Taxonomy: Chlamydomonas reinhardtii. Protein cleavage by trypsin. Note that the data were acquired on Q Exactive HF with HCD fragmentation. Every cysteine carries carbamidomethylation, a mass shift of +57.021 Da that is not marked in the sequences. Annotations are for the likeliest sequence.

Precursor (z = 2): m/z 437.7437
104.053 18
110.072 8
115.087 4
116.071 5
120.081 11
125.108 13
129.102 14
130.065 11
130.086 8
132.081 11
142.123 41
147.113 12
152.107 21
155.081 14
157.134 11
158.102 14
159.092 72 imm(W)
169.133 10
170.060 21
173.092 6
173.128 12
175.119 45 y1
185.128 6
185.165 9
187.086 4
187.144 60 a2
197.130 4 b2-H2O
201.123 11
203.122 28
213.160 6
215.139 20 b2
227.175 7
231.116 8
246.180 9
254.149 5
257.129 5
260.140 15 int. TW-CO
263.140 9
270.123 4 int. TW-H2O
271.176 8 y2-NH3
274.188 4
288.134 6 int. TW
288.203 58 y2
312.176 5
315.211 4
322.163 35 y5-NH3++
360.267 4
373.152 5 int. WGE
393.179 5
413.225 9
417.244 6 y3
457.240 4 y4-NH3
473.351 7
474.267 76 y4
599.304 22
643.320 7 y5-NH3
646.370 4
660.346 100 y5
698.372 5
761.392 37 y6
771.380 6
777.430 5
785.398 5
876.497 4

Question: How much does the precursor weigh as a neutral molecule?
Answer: Evaluating 2 × (m/z − 1.00728) gives 873.473 Da.

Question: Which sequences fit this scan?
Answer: LTWGELR
P(correct): 0.99

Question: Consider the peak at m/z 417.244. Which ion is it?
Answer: The annotation at m/z 417.244 is y3, which stands for the last 3 residues (ELR), charge 1+.

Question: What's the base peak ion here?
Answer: Peak at m/z 660.346, assigned y5: the last 5 residues (WGELR), charge 1+.